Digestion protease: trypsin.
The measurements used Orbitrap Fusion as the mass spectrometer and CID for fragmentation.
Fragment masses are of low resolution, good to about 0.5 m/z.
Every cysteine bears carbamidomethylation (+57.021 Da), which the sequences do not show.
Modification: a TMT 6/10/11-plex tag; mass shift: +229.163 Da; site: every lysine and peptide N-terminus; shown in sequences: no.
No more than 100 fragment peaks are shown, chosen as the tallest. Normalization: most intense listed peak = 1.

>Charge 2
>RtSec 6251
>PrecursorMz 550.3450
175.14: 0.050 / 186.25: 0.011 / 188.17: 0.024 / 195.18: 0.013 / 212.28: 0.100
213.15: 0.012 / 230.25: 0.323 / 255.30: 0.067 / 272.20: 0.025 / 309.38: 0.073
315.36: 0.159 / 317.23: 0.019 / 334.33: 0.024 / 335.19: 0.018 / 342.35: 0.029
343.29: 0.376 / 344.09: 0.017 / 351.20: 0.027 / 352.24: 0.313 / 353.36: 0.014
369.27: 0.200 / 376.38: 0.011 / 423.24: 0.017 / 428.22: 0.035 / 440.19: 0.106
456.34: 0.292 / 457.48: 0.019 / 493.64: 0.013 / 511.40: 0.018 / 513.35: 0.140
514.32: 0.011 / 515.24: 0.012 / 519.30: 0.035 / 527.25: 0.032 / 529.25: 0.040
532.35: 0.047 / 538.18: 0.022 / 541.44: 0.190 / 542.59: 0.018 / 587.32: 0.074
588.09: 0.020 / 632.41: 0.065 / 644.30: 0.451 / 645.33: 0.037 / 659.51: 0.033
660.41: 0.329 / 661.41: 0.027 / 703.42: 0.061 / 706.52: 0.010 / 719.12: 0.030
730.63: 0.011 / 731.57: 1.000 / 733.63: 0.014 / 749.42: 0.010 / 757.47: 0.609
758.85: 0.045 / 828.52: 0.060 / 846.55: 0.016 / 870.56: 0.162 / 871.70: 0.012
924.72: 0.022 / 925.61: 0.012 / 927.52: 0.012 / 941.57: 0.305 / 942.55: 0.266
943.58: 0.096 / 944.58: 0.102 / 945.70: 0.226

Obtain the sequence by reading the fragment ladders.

From precursor m/z 550.3450 and charge 2+, the neutral mass comes to 1098.675 Da.

y series, reading in from the C-terminus, initial value water plus a proton (19.018):
y1 175.14: +156.12 = R
y2 272.20: +97.06 = P
y3 369.27: +97.07 = P
y4 440.19: +70.92 = A
y5 587.32: +147.13 = F
y6 644.30: +56.98 = G
y7 757.47: +113.17 = L/I
Between the last y ion and the whole peptide (MH+): 342.21 = L/I with the terminal +229.16

The b ladder begins at 1.007 (a proton) and is read from the N-terminus:
b1 343.29: +342.28 = L/I with the terminal +229.16
b2 456.34: +113.05 = L/I
b3 513.35: +57.01 = G
b4 660.41: +147.06 = F
b5 731.57: +71.16 = A
b6 828.52: +96.95 = P
Interval from the last b ion to the full peptide (MH+ less H2O): 253.15 = maybe P + R; order not shown

Answer: the peptide is LLGFAPPR, with calculated mass 1098.675 Da. The steps do not tell L from I, so the letters chosen there are not shown by the ladders.

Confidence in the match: almost certain
Peak assignments: 175.14 [y1], 272.20 [y2], 315.36 [a1], 343.29 [b1], 351.20 [y3-H2O], 352.24 [y3-NH3], 353.36 [y3-NH3 isotope], 369.27 [y3], 440.19 [y4], 456.34 [b2], 457.48 [b2 isotope], 513.35 [b3], 514.32 [b3 isotope], 541.44 [precursor-H2O++], 587.32 [y5], 632.41 [a4], 644.30 [y6], 645.33 [y6 isotope], 660.41 [b4], 661.41 [b4 isotope], 703.42 [a5], 731.57 [b5], 757.47 [y7], 828.52 [b6]